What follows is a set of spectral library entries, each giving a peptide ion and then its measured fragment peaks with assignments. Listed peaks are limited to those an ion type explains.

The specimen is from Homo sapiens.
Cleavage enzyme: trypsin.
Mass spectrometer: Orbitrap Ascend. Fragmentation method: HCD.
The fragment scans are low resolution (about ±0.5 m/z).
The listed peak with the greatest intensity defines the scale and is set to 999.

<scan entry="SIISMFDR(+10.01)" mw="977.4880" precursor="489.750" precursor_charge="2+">
<mz_array>120.07 167.11 173.09 185.11 201.10 282.12 300.14 314.11 429.18 447.26 480.81 578.32 647.27 665.34 666.40 760.43 778.41 779.32</mz_array>
<intensity_array>113 36 739 172 187 27 26 45 77 88 28 174 40 853 24 67 999 50</intensity_array>
<label>"F immonium" "y1-H2O" "a2" "y1" "b2" "y2-H2O" "y2" "b3" "y3-H2O" "y3" "prec-H2O^2" "y4" "y5-H2O" "y5" "y5+i" "y6-H2O" "y6" "y6+i"</label>
</scan>
Probability: 99%